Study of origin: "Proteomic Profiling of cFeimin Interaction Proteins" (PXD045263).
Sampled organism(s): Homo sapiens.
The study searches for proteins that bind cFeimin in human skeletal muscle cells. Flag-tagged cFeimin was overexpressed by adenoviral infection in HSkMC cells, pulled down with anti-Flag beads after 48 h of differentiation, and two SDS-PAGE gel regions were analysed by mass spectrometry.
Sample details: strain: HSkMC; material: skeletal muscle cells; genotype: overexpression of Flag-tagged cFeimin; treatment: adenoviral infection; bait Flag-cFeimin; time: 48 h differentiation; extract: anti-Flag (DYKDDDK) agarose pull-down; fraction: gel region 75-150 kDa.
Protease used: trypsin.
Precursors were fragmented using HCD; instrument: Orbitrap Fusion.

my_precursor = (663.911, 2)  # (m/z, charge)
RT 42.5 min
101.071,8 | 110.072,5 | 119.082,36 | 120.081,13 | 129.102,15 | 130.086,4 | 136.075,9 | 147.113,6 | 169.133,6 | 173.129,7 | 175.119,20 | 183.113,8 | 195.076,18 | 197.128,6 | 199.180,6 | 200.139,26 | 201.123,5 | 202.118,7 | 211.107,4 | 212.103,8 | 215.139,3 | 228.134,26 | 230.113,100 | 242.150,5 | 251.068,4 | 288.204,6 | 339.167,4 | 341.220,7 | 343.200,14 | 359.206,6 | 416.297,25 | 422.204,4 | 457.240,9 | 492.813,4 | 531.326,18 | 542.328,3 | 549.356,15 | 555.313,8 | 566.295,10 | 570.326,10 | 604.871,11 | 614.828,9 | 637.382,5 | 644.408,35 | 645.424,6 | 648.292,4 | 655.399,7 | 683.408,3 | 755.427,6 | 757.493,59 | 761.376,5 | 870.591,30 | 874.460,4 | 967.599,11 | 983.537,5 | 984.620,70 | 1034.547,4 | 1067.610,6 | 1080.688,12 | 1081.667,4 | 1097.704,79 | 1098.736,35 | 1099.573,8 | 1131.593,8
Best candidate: TQLNLLLDKLR
Est. probability: 99%
Modifications: none
Chemical formula: C59H107N17O17
Calculated mass: 1325.8031 Da
Matched intensity: 64%
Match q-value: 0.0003
Protein's organism: Homo sapiens
Measured neutral mass: 1325.807 Da
Order not shown by the fragments: T1-Q2
Labelled peaks: imm Q (101.071), y1 (175.119), internal LN-28 (200.139), a2 (202.118), b2-18 (212.103), internal LN (228.134), b2 (230.113), internal QL (242.150), y2 (288.204), internal LNL (341.220), b3 (343.200), y3 (416.297), b4 (457.240), y8^2 (492.813), y4 (531.326), a5 (542.328), y9^2 (549.356), b5 (570.326), y10-17^2 (604.871), y5 (644.408), p-17^2 (655.399), b6 (683.408), y6 (757.493), y8-17 (967.599), y8 (984.620), y9 (1097.704)